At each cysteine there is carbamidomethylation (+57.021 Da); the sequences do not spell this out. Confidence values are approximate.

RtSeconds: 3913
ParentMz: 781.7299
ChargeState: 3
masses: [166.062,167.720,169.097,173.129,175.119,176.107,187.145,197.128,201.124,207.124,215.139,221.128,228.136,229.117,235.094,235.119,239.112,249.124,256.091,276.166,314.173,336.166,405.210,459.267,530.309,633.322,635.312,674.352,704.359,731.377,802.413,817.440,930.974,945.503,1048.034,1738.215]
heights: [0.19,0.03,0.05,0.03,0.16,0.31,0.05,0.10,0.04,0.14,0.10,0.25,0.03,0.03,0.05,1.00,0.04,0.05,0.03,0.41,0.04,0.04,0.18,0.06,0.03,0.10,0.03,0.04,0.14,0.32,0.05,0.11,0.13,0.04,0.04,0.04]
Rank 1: FTPHTIVDREAMQLALDETR, 90%
Modified residues: none | Elemental formula: C101H163N29O33S | Theoretical neutral mass: 2342.1689 Da | Matched intensity: 37% | Bonds covered: 9 of 19 | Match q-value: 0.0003 | Measured neutral mass: 2342.168 Da | Stretches of unproven order: F1-T2, P3-H4, T5-M12, L16-D17
Fragment assignments: 175.119 is y1, 276.166 is y2, 405.210 is y3, 633.322 is y5, 704.359 is y6, 817.440 is y7, 945.503 is y8, 930.974 is y16^2, 1048.034 is y18^2, 249.124 is b2, 221.128 is a2, 336.166 is internal TPH

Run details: The sample was taken from Microbacterium sp. Enzyme: trypsin. Tandem mass spectra were obtained on Q Exactive HF.